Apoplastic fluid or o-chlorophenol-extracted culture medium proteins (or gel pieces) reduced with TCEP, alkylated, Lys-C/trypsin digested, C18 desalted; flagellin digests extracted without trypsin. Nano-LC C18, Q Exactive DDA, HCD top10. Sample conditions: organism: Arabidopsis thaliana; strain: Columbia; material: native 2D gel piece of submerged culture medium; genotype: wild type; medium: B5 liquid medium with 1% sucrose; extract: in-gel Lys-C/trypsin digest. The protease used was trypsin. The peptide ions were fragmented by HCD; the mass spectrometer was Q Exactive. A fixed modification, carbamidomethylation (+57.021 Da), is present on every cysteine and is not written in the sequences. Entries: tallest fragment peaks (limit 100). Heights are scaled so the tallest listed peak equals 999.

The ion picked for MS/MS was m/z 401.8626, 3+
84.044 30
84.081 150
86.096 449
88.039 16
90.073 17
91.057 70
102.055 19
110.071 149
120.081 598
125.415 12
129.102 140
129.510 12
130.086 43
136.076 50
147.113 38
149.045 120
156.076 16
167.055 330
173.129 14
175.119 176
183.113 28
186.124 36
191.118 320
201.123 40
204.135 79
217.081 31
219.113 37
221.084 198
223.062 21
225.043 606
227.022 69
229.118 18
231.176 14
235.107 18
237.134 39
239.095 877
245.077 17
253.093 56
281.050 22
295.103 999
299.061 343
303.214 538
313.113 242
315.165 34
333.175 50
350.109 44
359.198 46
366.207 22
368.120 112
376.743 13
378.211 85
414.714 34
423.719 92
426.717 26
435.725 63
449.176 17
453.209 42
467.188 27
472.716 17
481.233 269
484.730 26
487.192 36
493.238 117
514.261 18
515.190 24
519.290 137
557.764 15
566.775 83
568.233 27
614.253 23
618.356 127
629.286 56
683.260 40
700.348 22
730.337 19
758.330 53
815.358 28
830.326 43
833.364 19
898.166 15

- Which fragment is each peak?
  84.081 = imm. K-NH3; 88.039 = imm. D; 110.071 = imm. H; 120.081 = imm. F; 175.119 = y1; 191.118 = a2; 219.113 = b2; 303.214 = y2; 368.120 = internal DDH; 378.211 = y6 2+; 426.717 = y7-H2O 2+; 435.725 = y7 2+; 453.209 = internal DHVT; 467.188 = internal DDHV; 484.730 = y8-NH3 2+; 493.238 = y8 2+; 515.190 = internal FDDH; 519.290 = y4; 557.764 = y9-H2O 2+; 566.775 = y9 2+; 618.356 = y5

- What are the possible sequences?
  AFDDHVTDKR
Confidence in the match: 99%